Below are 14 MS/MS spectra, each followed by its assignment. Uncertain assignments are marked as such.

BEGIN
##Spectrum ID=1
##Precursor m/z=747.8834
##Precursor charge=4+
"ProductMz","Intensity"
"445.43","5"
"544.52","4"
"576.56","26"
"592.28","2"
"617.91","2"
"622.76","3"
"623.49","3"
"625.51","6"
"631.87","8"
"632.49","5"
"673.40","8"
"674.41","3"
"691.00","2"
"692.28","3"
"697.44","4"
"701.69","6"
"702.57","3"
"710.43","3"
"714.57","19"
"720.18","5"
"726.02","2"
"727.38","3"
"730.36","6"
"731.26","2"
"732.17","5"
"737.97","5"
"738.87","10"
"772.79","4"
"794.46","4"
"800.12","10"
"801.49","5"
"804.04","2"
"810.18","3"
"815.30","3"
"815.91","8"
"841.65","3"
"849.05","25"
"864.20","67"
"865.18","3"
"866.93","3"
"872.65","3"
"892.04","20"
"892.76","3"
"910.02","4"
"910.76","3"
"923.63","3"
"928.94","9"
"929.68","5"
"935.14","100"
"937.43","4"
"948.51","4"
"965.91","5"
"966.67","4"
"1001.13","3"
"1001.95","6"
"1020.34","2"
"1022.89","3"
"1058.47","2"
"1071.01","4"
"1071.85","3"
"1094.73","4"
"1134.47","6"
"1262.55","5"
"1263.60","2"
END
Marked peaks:
673.40 → y6
801.49 → y7
864.20 → y15²⁺
576.56 → y15³⁺
937.43 → y16²⁺
965.91 → y17²⁺
1071.01 → y19²⁺
714.57 → y19³⁺
800.12 → y21³⁺
892.04 → y23³⁺
935.14 → y24³⁺
592.28 → b5
720.18 → b6
1058.47 → b9
1262.55 → b11
631.87 → b11²⁺
849.05 → y22³⁺ or b22³⁺
674.41 → y6 13C
1263.60 → b11 13C
Suggested sequence: SVEEFQKPLGFPGEKVDNWQEVAINK (0.99)
Calculated monoisotopic mass: 2987.5029 Da | Mass error: +0.5 ppm | Cleavages seen: 10 of 25 | Observed mass: 2987.504 Da | Order not fixed by the main ion series: S1-V2, E4-F5, P8-L9, P12-W19, E21-K26

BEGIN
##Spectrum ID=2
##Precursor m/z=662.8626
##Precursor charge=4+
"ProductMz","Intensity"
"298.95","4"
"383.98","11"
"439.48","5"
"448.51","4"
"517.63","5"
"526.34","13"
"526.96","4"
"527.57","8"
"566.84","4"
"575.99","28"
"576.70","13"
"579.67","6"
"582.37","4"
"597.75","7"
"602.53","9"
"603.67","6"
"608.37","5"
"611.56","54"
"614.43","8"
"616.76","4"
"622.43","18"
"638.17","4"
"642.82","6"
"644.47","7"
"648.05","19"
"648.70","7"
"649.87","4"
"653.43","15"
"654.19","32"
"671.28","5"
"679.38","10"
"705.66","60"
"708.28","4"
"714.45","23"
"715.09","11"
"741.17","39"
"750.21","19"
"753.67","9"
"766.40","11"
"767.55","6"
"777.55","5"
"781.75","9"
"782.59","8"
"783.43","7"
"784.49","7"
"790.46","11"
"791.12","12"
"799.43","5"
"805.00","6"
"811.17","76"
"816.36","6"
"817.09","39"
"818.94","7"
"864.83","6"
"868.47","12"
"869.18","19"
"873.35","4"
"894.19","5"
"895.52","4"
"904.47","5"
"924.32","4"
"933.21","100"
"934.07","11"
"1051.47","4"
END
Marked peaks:
614.43 → y6
671.28 → y7
714.45 → y14²⁺
750.21 → y15²⁺
799.43 → y16²⁺
817.09 → y23³⁺
904.47 → b8
1051.47 → b9
526.34 → b9²⁺
575.99 → b10²⁺
611.56 → b11²⁺
818.94 → b15²⁺
868.47 → b16²⁺
933.21 → b17²⁺
622.43 → b17³⁺
679.38 → b19³⁺
811.17 → b23³⁺
766.40 → y8-H2O
895.52 → y9-H2O
648.05 → y13-H2O²⁺
790.46 → y16-H2O²⁺
653.43 → y7-H2O or y19³⁺
Suggested sequence: SITFKDVLM[Oxidation]VADGDKVEIGSPLVAK (0.99)
Calculated monoisotopic mass: 2647.4143 Da | Mass error: +2.7 ppm | Cleavages seen: 11 of 24 | Observed mass: 2647.421 Da | Order not fixed by the main ion series: S1-I2, T3-L8, D12-K15, S20-V23, A24-K25

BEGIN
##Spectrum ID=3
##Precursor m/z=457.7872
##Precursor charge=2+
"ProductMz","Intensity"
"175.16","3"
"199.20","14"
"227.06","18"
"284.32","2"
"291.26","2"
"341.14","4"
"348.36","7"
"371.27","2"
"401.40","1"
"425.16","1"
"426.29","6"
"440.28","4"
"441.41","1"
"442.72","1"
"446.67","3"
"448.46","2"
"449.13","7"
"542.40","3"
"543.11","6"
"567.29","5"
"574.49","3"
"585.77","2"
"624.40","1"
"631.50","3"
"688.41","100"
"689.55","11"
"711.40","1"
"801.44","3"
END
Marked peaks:
291.26 → y3
348.36 → y4
574.49 → y6
631.50 → y7
688.41 → y8
801.44 → y9
227.06 → b2
341.14 → b4
567.29 → b6
624.40 → b7
711.40 → b8
199.20 → a2
426.29 → a5
689.55 → y8 13C
Suggested sequence: LLGGILGSGK (0.99)
Calculated monoisotopic mass: 913.5597 Da | Mass error: +0.2 ppm | Cleavages seen: 7 of 9 | Observed mass: 913.560 Da | Order not fixed by the main ion series: G9-K10

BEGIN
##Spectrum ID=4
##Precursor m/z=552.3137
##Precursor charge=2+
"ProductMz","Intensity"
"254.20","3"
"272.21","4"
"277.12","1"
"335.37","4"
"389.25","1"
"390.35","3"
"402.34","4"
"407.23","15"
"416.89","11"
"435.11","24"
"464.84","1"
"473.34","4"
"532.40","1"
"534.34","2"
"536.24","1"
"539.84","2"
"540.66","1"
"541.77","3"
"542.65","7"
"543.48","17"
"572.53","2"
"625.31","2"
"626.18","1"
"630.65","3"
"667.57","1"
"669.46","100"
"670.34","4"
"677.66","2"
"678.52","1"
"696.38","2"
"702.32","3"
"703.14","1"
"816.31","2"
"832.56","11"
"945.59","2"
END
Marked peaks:
402.34 → y3
669.46 → y6
335.37 → y6²⁺
832.56 → y7
416.89 → y7²⁺
473.34 → y8²⁺
272.21 → b3
435.11 → b4
702.32 → b7
254.20 → b3-H2O
407.23 → a4
543.48 → precursor-H2O²⁺
670.34 → y6 13C
703.14 → b7 13C
Suggested sequence: ASLYPGINLR (0.99)
Calculated monoisotopic mass: 1102.6135 Da | Mass error: -0.6 ppm | Cleavages seen: 4 of 9 | Observed mass: 1102.613 Da | Order not fixed by the main ion series: A1-S2, P5-I7, N8-R10

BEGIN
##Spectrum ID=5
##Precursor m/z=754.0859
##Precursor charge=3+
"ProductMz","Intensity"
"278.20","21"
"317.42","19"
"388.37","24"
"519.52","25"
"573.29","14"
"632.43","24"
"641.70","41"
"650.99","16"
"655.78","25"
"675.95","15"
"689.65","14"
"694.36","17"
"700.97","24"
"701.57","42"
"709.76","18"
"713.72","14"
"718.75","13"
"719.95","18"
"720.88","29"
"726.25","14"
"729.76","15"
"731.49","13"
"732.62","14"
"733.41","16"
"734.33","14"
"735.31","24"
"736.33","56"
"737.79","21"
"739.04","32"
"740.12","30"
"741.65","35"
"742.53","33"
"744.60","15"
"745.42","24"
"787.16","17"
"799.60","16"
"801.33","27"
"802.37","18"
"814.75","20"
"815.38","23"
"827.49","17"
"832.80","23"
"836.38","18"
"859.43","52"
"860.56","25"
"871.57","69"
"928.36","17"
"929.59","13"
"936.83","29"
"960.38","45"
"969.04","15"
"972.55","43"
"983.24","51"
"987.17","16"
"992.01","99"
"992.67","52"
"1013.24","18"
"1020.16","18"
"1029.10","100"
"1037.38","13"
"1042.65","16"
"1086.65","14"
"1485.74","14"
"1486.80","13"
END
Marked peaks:
388.37 → y4
632.43 → y6
731.49 → y7
859.43 → y9
960.38 → y10
787.16 → y16²⁺
836.38 → y17²⁺
992.01 → y20²⁺
278.20 → b2
801.33 → b7
1086.65 → b10
650.99 → b12²⁺
701.57 → b13²⁺
729.76 → b14²⁺
815.38 → b16²⁺
871.57 → b17²⁺
936.83 → b18²⁺
972.55 → b19²⁺
1029.10 → b20²⁺
641.70 → b12-H2O²⁺
720.88 → b14-H2O²⁺
1020.16 → b20-H2O²⁺
860.56 → y9 13C
Suggested sequence: YNPDVVIDVATLTGAVIMALGK (0.90)
Calculated monoisotopic mass: 2259.2185 Da | Mass error: +7.7 ppm | Cleavages seen: 14 of 21 | Observed mass: 2259.236 Da | Order not fixed by the main ion series: Y1-N2, P3-V5, D8-A10, T11-L12, G21-K22

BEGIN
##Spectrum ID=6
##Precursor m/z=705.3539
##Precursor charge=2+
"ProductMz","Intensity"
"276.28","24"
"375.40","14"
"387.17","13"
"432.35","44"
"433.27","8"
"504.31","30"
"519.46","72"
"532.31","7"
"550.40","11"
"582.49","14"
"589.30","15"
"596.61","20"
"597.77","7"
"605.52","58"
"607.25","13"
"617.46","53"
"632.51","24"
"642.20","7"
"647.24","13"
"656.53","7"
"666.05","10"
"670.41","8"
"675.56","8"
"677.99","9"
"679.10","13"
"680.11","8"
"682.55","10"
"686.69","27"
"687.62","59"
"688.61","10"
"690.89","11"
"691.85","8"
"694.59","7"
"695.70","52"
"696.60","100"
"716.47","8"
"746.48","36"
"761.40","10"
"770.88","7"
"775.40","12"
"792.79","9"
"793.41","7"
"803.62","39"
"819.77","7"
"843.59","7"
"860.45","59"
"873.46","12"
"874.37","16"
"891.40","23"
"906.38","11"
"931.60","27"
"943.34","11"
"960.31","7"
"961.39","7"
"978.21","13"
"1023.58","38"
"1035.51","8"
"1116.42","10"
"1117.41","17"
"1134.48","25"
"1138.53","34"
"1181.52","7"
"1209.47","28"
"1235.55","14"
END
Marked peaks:
375.40 → y3
504.31 → y4
617.46 → y5
716.47 → y6
803.62 → y7
931.60 → y8
1181.52 → y10
607.25 → b5
694.59 → b6
793.41 → b7
906.38 → b8
1035.51 → b9
1235.55 → b11
589.30 → b5-H2O
775.40 → b7-H2O
696.60 → precursor-H2O²⁺
Suggested sequence: LDSYQSVIEAER (0.90)
Calculated monoisotopic mass: 1408.6834 Da | Mass error: +7.0 ppm | Cleavages seen: 8 of 11 | Observed mass: 1408.693 Da | Order not fixed by the main ion series: L1-D2, S3-Y4, A10-E11

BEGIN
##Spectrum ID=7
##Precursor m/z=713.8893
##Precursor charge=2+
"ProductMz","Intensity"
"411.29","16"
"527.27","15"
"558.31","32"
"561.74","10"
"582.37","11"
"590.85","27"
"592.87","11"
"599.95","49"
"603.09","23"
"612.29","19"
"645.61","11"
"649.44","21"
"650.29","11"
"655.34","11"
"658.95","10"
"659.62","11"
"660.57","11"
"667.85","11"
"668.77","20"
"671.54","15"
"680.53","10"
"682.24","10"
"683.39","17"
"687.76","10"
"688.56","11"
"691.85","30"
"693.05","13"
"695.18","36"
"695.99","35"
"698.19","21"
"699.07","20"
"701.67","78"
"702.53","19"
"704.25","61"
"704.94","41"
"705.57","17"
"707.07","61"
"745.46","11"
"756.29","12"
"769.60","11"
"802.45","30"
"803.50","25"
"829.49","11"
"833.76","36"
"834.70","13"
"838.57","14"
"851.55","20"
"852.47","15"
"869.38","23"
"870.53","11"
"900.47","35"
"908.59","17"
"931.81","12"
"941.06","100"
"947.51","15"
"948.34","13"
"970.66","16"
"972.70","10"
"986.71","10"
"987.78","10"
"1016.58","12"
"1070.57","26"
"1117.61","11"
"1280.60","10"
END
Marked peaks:
411.29 → y3
558.31 → y4
671.54 → y5
900.47 → y7
1070.57 → y9
599.95 → y10²⁺
527.27 → b5
756.29 → b7
869.38 → b8
1016.58 → b9
1117.61 → b10
1280.60 → b11
851.55 → b8-H2O
704.94 → precursor-H2O²⁺
870.53 → b8 13C
Suggested sequence: VEQGLTQIFTYK (0.90)
Calculated monoisotopic mass: 1425.7504 Da | Mass error: +9.6 ppm | Cleavages seen: 8 of 11 | Observed mass: 1425.764 Da | Order not fixed by the main ion series: V1-E2, G4-L5, T6-Q7

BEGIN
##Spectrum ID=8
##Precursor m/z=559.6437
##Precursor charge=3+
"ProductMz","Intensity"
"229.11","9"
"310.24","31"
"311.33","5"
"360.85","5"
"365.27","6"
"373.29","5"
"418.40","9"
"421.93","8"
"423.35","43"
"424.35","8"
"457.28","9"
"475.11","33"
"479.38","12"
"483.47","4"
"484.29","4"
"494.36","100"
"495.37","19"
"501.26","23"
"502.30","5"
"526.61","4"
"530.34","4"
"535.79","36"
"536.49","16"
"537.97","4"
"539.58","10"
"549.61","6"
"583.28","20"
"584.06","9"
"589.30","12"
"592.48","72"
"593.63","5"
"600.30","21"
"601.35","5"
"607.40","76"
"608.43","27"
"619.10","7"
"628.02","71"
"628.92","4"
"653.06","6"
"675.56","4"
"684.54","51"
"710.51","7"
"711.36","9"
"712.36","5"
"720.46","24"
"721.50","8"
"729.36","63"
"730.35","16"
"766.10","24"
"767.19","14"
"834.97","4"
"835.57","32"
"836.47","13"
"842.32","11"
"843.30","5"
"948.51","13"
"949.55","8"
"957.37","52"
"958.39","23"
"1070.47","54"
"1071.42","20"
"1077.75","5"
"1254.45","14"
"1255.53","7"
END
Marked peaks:
310.24 → y2
423.35 → y3
494.36 → y4
607.40 → y5
720.46 → y6
360.85 → y6²⁺
835.57 → y7
418.40 → y7²⁺
948.51 → y8
475.11 → y8²⁺
1077.75 → y9
539.58 → y9²⁺
653.06 → y11²⁺
710.51 → y12²⁺
373.29 → b4
501.26 → b5
600.30 → b6
729.36 → b7
365.27 → b7²⁺
842.32 → b8
421.93 → b8²⁺
957.37 → b9
479.38 → b9²⁺
1070.47 → b10
535.79 → b10²⁺
592.48 → b11²⁺
628.02 → b12²⁺
684.54 → b13²⁺
766.10 → b14²⁺
530.34 → y9-H2O²⁺
711.36 → b7-H2O
675.56 → b13-H2O²⁺
583.28 → b6-NH3 or b11-H2O²⁺
589.30 → y10²⁺ or y5-H2O
424.35 → y3 13C
495.37 → y4 13C
502.30 → b5 13C
601.35 → b6 13C
608.43 → y5 13C
721.50 → y6 13C
730.35 → b7 13C
836.47 → y7 13C
843.30 → b8 13C
949.55 → y8 13C
958.39 → b9 13C
1071.42 → b10 13C
Suggested sequence: SGLDQVELDLLAIYK (0.99)
Calculated monoisotopic mass: 1675.9033 Da | Mass error: +3.6 ppm | Cleavages seen: 12 of 14 | Observed mass: 1675.909 Da | Order not fixed by the main ion series: S1-L3

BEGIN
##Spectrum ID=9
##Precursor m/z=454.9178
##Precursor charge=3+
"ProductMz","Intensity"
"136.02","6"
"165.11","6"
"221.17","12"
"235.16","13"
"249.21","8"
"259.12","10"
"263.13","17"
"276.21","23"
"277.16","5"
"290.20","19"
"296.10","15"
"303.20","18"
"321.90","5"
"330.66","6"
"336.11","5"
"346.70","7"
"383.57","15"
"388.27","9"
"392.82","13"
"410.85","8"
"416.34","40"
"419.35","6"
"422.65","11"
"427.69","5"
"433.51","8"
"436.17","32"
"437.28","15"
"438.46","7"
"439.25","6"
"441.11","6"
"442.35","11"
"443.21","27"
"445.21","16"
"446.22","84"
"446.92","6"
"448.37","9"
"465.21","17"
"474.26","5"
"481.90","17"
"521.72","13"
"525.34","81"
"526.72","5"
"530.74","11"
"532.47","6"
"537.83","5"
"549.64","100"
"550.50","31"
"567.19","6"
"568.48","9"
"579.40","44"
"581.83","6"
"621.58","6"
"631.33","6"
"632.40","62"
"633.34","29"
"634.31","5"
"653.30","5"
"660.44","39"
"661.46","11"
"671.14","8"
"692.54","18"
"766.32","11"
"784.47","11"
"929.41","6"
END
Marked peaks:
303.20 → y2
416.34 → y3
579.40 → y4
290.20 → y4²⁺
692.54 → y5
410.85 → y6²⁺
446.22 → y7²⁺
481.90 → y8²⁺
525.34 → y9²⁺
581.83 → y10²⁺
784.47 → b8
392.82 → b8²⁺
474.26 → b9²⁺
530.74 → b10²⁺
653.30 → b7-H2O
136.02 → immonium Y
Suggested sequence: EAISAAQLYLQR (0.99)
Calculated monoisotopic mass: 1361.7303 Da | Mass error: +0.9 ppm | Cleavages seen: 9 of 11 | Observed mass: 1361.732 Da | Order not fixed by the main ion series: E1-A2, Q11-R12

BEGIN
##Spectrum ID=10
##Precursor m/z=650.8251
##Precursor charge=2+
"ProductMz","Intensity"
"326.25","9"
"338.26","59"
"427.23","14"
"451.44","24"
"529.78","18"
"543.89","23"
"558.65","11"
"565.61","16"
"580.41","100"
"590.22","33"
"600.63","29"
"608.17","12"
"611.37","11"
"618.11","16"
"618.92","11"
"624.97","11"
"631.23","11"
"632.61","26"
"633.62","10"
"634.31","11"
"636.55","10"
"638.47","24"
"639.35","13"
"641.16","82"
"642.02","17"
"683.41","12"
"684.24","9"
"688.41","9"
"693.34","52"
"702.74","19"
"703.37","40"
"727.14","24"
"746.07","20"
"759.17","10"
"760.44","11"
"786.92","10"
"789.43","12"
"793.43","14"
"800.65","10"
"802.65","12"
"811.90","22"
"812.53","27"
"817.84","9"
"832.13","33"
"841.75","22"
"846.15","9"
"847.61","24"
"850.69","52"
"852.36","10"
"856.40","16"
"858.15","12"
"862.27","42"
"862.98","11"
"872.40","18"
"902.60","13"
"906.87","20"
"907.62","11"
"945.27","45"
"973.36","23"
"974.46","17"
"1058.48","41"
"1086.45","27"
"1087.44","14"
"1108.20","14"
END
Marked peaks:
338.26 → y2
451.44 → y3
580.41 → y4
693.34 → y5
856.40 → y6
1058.48 → y8
608.17 → b5
850.69 → b7
427.23 → b4-H2O
590.22 → b5-H2O
703.37 → b6-H2O
Suggested sequence: EISDYIEIYR (0.99)
Calculated monoisotopic mass: 1299.6347 Da | Mass error: +0.7 ppm | Cleavages seen: 6 of 9 | Observed mass: 1299.636 Da | Order not fixed by the main ion series: E1-I2, S3-D4, Y9-R10

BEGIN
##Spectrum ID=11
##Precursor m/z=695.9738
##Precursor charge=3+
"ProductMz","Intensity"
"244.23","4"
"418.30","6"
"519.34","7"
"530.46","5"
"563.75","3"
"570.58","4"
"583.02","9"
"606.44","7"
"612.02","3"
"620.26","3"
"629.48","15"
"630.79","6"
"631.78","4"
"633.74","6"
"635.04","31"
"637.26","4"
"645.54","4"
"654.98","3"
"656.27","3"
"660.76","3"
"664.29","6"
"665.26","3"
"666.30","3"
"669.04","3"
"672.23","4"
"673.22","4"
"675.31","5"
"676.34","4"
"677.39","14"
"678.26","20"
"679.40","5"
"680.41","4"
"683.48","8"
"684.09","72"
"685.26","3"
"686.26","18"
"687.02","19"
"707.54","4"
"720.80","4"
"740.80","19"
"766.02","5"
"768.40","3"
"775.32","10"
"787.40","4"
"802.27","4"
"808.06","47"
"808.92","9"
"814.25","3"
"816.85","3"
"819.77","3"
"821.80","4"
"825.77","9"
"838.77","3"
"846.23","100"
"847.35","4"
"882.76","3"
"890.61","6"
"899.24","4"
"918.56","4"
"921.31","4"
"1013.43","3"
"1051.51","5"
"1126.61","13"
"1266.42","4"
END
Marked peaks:
418.30 → y3
519.34 → y4
606.44 → y5
707.54 → y6
583.02 → y10²⁺
808.06 → b7
921.31 → b8
740.80 → b13²⁺
775.32 → b14-H2O²⁺
825.77 → b15-H2O²⁺
808.92 → b7 13C
Suggested sequence: ASENM[Oxidation]MQLSEELTSTENR (0.55) or ASENMM[Oxidation]QLSEELTSTENR (0.35)
The peaks do not settle the modification site.
Observed mass: 2084.900 Da

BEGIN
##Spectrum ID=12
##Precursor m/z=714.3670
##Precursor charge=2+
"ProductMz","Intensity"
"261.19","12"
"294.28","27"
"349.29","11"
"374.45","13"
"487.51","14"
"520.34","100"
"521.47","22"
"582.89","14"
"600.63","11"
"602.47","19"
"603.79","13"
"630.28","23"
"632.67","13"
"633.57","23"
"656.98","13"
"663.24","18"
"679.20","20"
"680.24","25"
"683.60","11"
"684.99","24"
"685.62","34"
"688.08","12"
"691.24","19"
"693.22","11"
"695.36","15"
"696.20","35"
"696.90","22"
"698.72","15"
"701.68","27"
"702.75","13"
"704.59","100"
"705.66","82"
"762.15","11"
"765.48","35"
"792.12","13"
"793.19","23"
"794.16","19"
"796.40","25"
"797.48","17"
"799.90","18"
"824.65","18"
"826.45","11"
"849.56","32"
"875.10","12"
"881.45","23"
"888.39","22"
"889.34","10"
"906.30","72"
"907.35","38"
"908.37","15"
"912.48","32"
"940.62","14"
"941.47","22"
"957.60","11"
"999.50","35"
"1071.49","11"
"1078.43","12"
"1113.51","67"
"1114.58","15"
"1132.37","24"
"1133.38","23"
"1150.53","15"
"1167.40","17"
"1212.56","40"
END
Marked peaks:
261.19 → y2
602.47 → y5
765.48 → y6
912.48 → y7
999.50 → y8
1113.51 → y9
1212.56 → y10
663.24 → b6
826.45 → b7
941.47 → b8
1150.53 → b10-NH3
1114.58 → y9 13C
Suggested sequence: TNVNSFYDLLNK (0.90)
Calculated monoisotopic mass: 1426.7092 Da | Mass error: +7.1 ppm | Cleavages seen: 8 of 11 | Observed mass: 1426.719 Da | Order not fixed by the main ion series: T1-N2, N11-K12

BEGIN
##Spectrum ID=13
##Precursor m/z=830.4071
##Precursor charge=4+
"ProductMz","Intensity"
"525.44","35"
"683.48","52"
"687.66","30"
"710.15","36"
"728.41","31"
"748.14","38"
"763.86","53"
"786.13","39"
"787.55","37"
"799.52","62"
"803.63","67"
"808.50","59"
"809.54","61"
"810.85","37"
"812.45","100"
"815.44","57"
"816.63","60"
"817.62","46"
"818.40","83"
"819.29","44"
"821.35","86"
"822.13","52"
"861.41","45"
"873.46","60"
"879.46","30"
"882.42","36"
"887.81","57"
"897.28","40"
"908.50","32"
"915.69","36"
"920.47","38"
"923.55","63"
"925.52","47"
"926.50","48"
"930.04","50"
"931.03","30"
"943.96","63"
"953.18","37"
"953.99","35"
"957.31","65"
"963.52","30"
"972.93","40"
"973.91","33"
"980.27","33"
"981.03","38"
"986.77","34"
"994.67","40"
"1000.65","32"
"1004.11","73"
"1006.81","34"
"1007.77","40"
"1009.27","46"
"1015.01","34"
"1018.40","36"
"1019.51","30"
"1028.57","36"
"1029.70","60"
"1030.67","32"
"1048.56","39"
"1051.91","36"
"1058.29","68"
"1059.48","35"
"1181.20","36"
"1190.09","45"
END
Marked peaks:
525.44 → y5
683.48 → y7
763.86 → y16²⁺
799.52 → y17²⁺
915.69 → y19²⁺
972.93 → y20²⁺
1029.70 → y21²⁺
728.41 → b7
861.41 → b16²⁺
1004.11 → b19²⁺
1190.09 → b23²⁺
963.52 → y20-H2O²⁺
Suggested sequence: LVNDANTLDGFTLDMTAITTAISDAASAYSGAK (0.90)
Calculated monoisotopic mass: 3317.5973 Da | Mass error: +0.6 ppm | Cleavages seen: 10 of 32 | Observed mass: 3317.599 Da | Order not fixed by the main ion series: L1-T7, L8-T12, M15-T16, I18-T19, T20-S23, D24-A26, S27-A28, Y29-K33

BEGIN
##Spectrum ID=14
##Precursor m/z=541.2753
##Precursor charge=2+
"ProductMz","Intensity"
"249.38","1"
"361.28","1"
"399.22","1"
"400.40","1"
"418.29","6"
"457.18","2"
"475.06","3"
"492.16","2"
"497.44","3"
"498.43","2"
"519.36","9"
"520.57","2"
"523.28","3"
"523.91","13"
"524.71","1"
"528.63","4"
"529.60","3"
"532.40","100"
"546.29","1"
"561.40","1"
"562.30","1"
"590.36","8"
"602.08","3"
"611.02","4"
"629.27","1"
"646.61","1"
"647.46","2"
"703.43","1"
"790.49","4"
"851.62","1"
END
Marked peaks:
418.29 → y3
519.36 → y4
590.36 → y5
790.49 → y7
647.46 → b6-NH3
532.40 → precursor-H2O²⁺
Suggested sequence: QYSLATGWR (0.99)
Calculated monoisotopic mass: 1080.5352 Da | Mass error: +0.7 ppm | Cleavages seen: 4 of 8 | Observed mass: 1080.536 Da | Order not fixed by the main ion series: Q1-Y2, S3-L4, G7-R9

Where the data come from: The study covers Bathymodiolus thermophilus and Bathymodiolus azoricus. Protein cleavage by trypsin. Fragment masses are of low resolution, good to about 0.5 m/z.